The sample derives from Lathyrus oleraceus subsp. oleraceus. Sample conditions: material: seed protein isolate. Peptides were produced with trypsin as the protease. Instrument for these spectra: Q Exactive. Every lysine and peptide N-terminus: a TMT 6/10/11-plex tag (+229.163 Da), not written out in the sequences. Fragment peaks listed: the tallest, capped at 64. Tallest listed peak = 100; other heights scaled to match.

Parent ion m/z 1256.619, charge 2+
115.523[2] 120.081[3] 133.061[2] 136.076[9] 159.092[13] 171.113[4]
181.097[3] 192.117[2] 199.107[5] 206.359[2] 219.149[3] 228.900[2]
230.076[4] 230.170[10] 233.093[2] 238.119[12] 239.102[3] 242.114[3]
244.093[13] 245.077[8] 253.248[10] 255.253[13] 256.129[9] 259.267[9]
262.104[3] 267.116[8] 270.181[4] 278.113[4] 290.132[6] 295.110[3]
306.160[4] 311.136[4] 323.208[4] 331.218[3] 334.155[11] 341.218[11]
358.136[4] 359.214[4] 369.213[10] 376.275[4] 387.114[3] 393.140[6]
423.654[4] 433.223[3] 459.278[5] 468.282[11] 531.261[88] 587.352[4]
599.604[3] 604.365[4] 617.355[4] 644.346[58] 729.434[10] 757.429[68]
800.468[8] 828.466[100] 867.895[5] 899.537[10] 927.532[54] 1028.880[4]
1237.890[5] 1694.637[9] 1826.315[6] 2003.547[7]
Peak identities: 262.104 is y2 +QD, 359.214 is b1 +E, 531.261 is b3 +GD, 644.346 is b4 +I, 757.429 is b5 +I, 828.466 is b6 +A, 927.532 is b7 +V, 244.093 is y2-H2O, 245.077 is y2-NH3, 331.218 is a1, 729.434 is a5, 800.468 is a6, 899.537 is a7, 171.113 is internal AV, 181.097 is internal PT-H2O, 199.107 is internal PT, 230.076 is internal ND, 238.119 is internal PTG-H2O, 256.129 is internal PTG, 267.116 is internal MY-CO, 270.181 is internal GIV, 278.113 is internal YN, 295.110 is internal MY, 306.160 is internal FW-CO, 334.155 is internal FW, 358.136 is internal NDQ, 369.213 is internal AVPT, 393.140 is internal YND, 433.223 is internal VFW, 468.282 is internal PTGIV, 120.081 is F immonium, 136.076 is Y immonium, 159.092 is W immonium, 230.170 is whole tag
Plausible peptides:
#1 EGDIIAVPTGIVFWMYNDQD | 90%
Mods: only the fixed ones; Chemical formula: C112[13C]4H171N24[15N]O35S; Matched intensity: 79%; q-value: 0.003; Termini: one end was not made by the enzyme; Order taken from the database: G2-D3, P8-D18, Q19-D20